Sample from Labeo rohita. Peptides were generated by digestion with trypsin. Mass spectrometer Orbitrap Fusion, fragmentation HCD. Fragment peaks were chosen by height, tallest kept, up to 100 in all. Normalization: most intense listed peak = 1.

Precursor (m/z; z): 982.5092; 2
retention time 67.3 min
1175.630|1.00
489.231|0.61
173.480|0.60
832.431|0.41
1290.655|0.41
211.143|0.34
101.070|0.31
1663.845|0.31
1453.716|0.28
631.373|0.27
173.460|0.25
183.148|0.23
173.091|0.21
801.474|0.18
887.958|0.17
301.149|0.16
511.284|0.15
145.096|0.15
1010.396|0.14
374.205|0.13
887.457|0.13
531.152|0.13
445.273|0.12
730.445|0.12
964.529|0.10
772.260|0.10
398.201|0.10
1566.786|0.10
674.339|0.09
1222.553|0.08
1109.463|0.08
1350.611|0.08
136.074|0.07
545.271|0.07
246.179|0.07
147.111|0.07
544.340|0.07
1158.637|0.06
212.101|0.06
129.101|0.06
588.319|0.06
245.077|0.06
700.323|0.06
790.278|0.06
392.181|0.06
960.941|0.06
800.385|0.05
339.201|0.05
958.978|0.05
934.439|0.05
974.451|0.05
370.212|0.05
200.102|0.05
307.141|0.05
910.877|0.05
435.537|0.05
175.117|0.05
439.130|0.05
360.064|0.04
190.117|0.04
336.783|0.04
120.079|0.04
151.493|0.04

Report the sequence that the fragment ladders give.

Precursor m/z 982.5092, charge 2+, neutral mass 1963.004 Da.

y series | from C-terminus | start H2O + H+ (19.018):
y1 147.111: +128.093 = K
y2 246.179: +99.068 = V
y4 445.273: +199.094 = a gap, perhaps A + Q
y5 544.340: +99.067 = V
y6 631.373: +87.033 = S
y7 730.445: +99.072 = V
y8 801.474: +71.029 = A
y9 964.529: +163.055 = Y
y11 1175.630: +211.101 = a gap, perhaps N + P
y12 1290.655: +115.025 = D
y13 1453.716: +163.061 = Y
y14 1566.786: +113.070 = L/I
y15 1663.845: +97.059 = P
Remaining mass between the last y ion and MH+: 300.17 = an unresolved gap

From the N-terminus, the b series, with one proton (1.007) as its origin:
b2 173.091: +172.084 = a gap, perhaps A + T
b3 301.149: +128.058 = Q
b4 398.201: +97.052 = P
b5 511.284: +113.083 = L/I
b6 674.339: +163.055 = Y

Sequence with mass gaps: {172.084}QPLYD{211.101}YAVSV{199.094}VK. Mass does not tell L from I, so L stands for either.

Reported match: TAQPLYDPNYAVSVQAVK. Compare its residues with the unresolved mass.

Gap 172.084 -> TA (172.085)
Gap 211.101 -> PN (211.096)
Gap 199.094 -> QA (199.096)
Whole peptide: calculated 1963.005 Da, measured 1963.004.

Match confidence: 0.99
Ions assigned: 1175.630 y11; 489.231 PLYD internal; 832.431 y15^2; 1290.655 y12; 211.143 PL internal; 101.070 imm Q; 1663.845 y15; 1453.716 y13; 631.373 y6; 183.148 PL-CO internal; 173.091 b2; 801.474 y8; 887.958 y16-NH3^2; 301.149 b3; 511.284 b5; 145.096 a2; 374.205 PLY internal; 887.457 y16-H2O^2; 445.273 y4; 730.445 y7; 964.529 y9; 398.201 b4; 1566.786 y14; 674.339 b6; 136.074 imm Y; 246.179 y2; 147.111 y1; 544.340 y5; 212.101 PN internal; 129.101 y1-H2O; 588.319 y11^2; 700.323 PLYDPN internal; 339.201 QPL internal; 200.102 AQ internal